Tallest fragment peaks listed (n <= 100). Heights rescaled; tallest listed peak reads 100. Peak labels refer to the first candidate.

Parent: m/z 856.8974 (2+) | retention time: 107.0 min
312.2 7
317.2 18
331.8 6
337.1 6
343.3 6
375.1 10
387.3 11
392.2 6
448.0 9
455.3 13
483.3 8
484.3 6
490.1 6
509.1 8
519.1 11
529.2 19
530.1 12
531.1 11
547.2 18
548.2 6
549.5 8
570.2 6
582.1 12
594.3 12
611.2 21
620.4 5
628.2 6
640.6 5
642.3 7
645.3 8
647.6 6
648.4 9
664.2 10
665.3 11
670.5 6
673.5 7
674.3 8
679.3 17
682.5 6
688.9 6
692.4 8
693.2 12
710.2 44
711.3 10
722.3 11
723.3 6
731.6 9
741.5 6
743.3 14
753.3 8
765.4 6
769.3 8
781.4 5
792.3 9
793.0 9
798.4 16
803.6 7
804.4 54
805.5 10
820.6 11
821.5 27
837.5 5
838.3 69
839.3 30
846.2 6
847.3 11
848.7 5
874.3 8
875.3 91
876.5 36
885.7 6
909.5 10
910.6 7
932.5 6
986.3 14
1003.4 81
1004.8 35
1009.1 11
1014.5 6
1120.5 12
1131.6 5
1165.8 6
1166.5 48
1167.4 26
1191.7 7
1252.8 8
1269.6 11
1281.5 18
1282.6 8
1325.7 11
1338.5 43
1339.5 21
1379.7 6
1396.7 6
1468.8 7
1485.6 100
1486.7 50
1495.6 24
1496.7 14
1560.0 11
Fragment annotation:
317.2	y3+
375.1	b3+
529.2	b5-H2O+
547.2	b5+
548.2	b5+ isotope
692.4	b6-H2O+
693.2	b6-NH3+
710.2	b6+
711.3	b6+ isotope
743.3	y14++
804.4	y8+
805.5	y8+ isotope
838.3	b7+
839.3	b7+ isotope
875.3	y9+
986.3	y10-NH3+
1003.4	y10+
1166.5	y11+
1167.4	y11+ isotope
1281.5	y12+
1282.6	y12+ isotope
1338.5	y13+
1339.5	y13+ isotope
1485.6	y14+
1486.7	y14+ isotope
1495.6	b14+
1496.7	b14+ isotope
Match: VQFGDYQAN(-17.03)GMMAVAK
Chance of being right: 65%
Close rivals: another sequence or form (confidence 35%)
Neutral mass: 1711.780 Da

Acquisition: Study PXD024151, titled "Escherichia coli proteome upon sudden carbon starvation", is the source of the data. The sample derives from Escherichia coli. Sample details: material: cells. Enzymatic digestion was performed using trypsin. MS2 spectra: CID, acquired on LTQ Orbitrap Elite. Low-resolution MS/MS; allow 0.5 m/z on fragment masses.